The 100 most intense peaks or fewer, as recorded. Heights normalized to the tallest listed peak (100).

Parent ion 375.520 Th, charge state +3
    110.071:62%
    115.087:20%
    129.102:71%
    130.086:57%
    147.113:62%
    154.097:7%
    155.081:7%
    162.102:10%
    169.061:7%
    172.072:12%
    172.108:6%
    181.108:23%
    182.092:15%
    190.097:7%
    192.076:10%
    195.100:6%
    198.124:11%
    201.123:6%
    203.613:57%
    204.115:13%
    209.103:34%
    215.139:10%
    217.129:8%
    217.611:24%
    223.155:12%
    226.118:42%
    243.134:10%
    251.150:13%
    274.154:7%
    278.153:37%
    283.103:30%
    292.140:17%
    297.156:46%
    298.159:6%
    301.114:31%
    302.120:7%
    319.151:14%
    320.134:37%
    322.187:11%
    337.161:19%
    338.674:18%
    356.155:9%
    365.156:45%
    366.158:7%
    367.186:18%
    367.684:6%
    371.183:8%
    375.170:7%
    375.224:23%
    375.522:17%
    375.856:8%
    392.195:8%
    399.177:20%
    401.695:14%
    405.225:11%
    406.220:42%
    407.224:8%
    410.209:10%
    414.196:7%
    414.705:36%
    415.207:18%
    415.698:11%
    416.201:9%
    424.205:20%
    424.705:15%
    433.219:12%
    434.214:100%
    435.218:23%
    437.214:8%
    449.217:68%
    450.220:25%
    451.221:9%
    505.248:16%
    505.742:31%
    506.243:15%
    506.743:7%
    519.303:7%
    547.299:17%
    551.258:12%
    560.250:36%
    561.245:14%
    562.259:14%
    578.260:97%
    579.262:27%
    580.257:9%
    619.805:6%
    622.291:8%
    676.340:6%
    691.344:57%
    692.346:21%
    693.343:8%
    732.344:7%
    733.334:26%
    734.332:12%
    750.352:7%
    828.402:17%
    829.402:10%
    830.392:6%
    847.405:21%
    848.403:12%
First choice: PQAHIEGNMK
Probability: 90%
Other candidates: none close
PTMs: none
Monoisotopic mass: 1123.5444 Da
Bonds covered: 8 of 9
Source protein: GDP-mannose 4,6 dehydratase (GMDS, O60547)
Position in protein: 72-81
Assigned peaks: imm H at 110.071; y1-H2O at 129.102; y1-NH3 at 130.086; y1 at 147.113; internal GN at 172.072; internal AH-CO at 181.108; a2 at 198.124; internal AH at 209.103; internal IE-CO at 215.139; b4^2+ at 217.611; internal HI-CO at 223.155; b2 at 226.118; internal IE at 243.134; internal HI at 251.150; b5^2+ at 274.154; y2 at 278.153; internal EGN-H2O at 283.103; b3 at 297.156; b3 isotope at 298.159; internal EGN at 301.114; internal EGN isotope at 302.120; internal AHI at 322.187; internal QAH at 337.161; b6^2+ at 338.674; b7^2+ at 367.186; b7^2+ isotope at 367.684; precursor^3+ at 375.522; precursor^3+ isotope at 375.856; y3 at 392.195; a4 at 406.220; a4 isotope at 407.224; internal IEGN at 414.196; y7^2+ at 414.705; y7^2+ isotope at 415.207; b8^2+ at 424.205; b8^2+ isotope at 424.705; b4 at 434.214; b4 isotope at 435.218; internal HIEG at 437.214; y4 at 449.217; y4 isotope at 450.220; y4 2nd isotope at 451.221; y9-H2O^2+ at 505.248; y9-NH3^2+ at 505.742; y9-NH3^2+ isotope at 506.243; y9-NH3^2+ 2nd isotope at 506.743; a5 at 519.303; b5 at 547.299; y5-H2O at 560.250; y5 at 578.260; y5 isotope at 579.262; b6 at 676.340; y6 at 691.344; y6 isotope at 692.346; y6 2nd isotope at 693.343; y7 at 828.402; y7 isotope at 829.402; b8 at 847.405; b8 isotope at 848.403

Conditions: Source organism: Homo sapiens. Dissociation method: HCD.